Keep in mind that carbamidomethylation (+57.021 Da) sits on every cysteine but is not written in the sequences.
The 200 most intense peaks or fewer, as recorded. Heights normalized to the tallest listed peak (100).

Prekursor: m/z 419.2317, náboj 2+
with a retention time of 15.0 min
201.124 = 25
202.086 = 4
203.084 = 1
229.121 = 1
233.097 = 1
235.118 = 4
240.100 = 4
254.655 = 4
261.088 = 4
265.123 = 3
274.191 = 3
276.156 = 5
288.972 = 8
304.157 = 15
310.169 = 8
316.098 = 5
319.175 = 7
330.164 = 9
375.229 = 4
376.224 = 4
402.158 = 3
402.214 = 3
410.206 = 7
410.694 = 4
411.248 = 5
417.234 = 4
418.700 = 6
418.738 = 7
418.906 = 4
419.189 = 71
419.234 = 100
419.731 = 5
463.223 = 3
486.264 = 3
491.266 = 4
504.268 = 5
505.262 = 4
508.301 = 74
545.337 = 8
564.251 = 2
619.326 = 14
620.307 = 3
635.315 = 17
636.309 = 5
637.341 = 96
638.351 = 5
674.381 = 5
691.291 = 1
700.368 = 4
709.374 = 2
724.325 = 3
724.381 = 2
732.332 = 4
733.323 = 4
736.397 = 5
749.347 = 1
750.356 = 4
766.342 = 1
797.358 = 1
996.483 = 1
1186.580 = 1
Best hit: TVEPHVR
Match confidence: near certain, 98%
Modified residues: none; Precursor mass error: -1.9 ppm; Matched intensity: 59%; Bonds covered: 5 of 6; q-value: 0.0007
Peak annotations:
y2: 274.191
y3: 411.248
y4: 508.301
y4 2+: 254.655
y5: 637.341
y5 2+: 319.175
y6: 736.397
b2: 201.124
b3: 330.164
y4-NH3: 491.266
y5-H2O: 619.326
y5-NH3: 620.307
y5-H2O 2+: 310.169
precursor 2+: 419.234
internal-VE: 229.121
internal-PH: 235.118

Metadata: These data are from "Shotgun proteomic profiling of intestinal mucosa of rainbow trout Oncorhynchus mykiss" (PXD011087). Biological source: Oncorhynchus mykiss. Experimental condition: material: posterior intestinal mucosa; treatment: Yersinia ruckeri biotype 1 (CSF007-82) bath exposure; time: 3 days post exposure; extract: FASP tryptic digest. The sample was digested using trypsin. Measured on TripleTOF 5600.